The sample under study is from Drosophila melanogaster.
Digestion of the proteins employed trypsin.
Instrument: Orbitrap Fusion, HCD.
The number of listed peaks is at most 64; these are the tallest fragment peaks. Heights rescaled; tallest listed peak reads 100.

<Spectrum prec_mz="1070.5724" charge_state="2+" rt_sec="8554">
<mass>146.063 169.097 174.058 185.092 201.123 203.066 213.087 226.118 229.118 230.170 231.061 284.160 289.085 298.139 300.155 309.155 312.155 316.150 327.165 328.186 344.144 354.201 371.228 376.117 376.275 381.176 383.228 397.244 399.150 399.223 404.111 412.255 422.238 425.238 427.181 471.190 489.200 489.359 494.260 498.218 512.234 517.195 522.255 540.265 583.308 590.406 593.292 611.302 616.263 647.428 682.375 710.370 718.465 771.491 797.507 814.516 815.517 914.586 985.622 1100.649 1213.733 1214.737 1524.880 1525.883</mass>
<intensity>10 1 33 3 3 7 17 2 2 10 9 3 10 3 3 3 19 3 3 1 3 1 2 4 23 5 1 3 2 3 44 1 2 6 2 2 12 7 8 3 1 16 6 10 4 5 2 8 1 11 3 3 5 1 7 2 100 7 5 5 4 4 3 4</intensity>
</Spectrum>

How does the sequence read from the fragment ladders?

Precursor at m/z 1070.5724 and 2+, hence neutral mass 2139.130 Da.

The y ladder begins at 19.018 (water plus a proton) and is read from the C-terminus:
y1 376.275: +357.257 = K(+229.16)
y2 489.359: +113.084 = L/I
y3 590.406: +101.047 = T
y4 647.428: +57.022 = G
y5 718.465: +71.037 = A
y6 815.517: +97.052 = P
y7 914.586: +99.069 = V
y8 985.622: +71.036 = A
y9 1100.649: +115.027 = D
y10 1213.733: +113.084 = L/I
y ion 1524.880: +311.147 = an unresolved gap
Intact peptide (MH+) less the final y ion: 615.26 = an unresolved gap

b ions: N-terminus first, starting mass one proton (1.007):
b1 174.058: +173.051 = M with the terminal +42.01
b2 289.085: +115.027 = D
b3 404.111: +115.026 = D
b4 517.195: +113.084 = L/I
b5 616.263: +99.068 = V

What the steps support is [Acetyl]-MDDLV(311.147 Da)LDAVPAGTLK[TMT6plex]; they leave the rest open. Any L could be I.

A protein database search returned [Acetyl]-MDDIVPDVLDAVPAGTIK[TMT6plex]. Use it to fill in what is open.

311.147 = PDV (calculated 311.148)
The peptide's calculated mass is 2139.134 Da.

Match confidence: confident, 99%
Peak assignments: a1 at 146.063 | int PA at 169.097 | b1 at 174.058 | int PD-CO at 185.092 | int DI-CO at 201.123 | int DD-CO at 203.066 | int PD at 213.087 | int PAG at 226.118 | int DI at 229.118 | cleaved tag at 230.170 | int DD at 231.061 | b2 at 289.085 | int LDA at 300.155 | int VPD at 312.155 | int PAGT at 327.165 | int DIV at 328.186 | int DDI at 344.144 | a3 at 376.117 | y1 at 376.275 | int VLDA at 399.223 | b3 at 404.111 | int DIVP at 425.238 | a4 at 489.200 | y2 at 489.359 | b4 at 517.195 | int PDVLD at 540.265 | y3 at 590.406 | int PDVLDA at 611.302 | b5 at 616.263 | y4 at 647.428 | y5 at 718.465 | y6-H2O at 797.507 | y6 at 815.517 | y7 at 914.586 | y8 at 985.622 | y9 at 1100.649 | y10 at 1213.733 | y10 isotope at 1214.737 | y13 at 1524.880 | y13 isotope at 1525.883